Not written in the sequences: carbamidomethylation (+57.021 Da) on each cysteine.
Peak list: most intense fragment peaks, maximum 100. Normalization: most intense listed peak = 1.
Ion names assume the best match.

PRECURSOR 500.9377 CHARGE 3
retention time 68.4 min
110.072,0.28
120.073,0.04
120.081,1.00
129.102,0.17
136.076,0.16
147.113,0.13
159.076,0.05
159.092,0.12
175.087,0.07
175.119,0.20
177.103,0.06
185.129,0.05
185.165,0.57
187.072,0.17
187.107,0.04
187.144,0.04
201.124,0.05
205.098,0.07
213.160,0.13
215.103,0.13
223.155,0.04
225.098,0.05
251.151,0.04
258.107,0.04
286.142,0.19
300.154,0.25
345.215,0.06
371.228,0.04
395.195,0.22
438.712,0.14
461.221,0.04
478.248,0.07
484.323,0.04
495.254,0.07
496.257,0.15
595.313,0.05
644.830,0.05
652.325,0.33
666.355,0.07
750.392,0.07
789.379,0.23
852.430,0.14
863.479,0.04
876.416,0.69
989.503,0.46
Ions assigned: imm(F) (120.08); y7+ (876.42); a2+ (185.17); y8+ (989.50); y5+ (652.33); imm(H) (110.07); internal DAI (300.15); y6+ (789.38); y6++ (395.20); y1+ (175.12); internal VDA (286.14); internal DA (187.07); y7++ (438.71); b2+ (213.16); internal VD (215.10); y8++ (495.25); internal AI (185.13); internal DA-CO (159.08); internal IS (201.12); internal SH (225.10); y11++ (644.83); internal VD-CO (187.11)
Hits: {"IVDAIISHGCFLR": "near certain, 99%"}
Mods: only the fixed ones; Formula: C67H109N19O18S; Calculated monoisotopic mass: 1499.7919 Da; Cleavages seen: 6 of 12; Source protein: Glucose-1-phosphate adenylyltransferase (AGP-S2, A0A3Q7H5Z8); Species: Solanum lycopersicum; Precursor neutral mass: 1499.791 Da; Order not shown by the fragments: I1-V2, D3-I5, G9-L12

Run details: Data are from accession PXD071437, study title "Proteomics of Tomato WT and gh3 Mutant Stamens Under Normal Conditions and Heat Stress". The material is from Solanum lycopersicum. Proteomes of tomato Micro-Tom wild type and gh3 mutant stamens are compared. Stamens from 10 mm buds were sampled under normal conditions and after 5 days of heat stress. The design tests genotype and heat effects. Sample conditions: strain: Micro-Tom; material: stamens from 10 mm floral buds. Proteins were cut into peptides with trypsin. What were the spectra measured on? Q Exactive.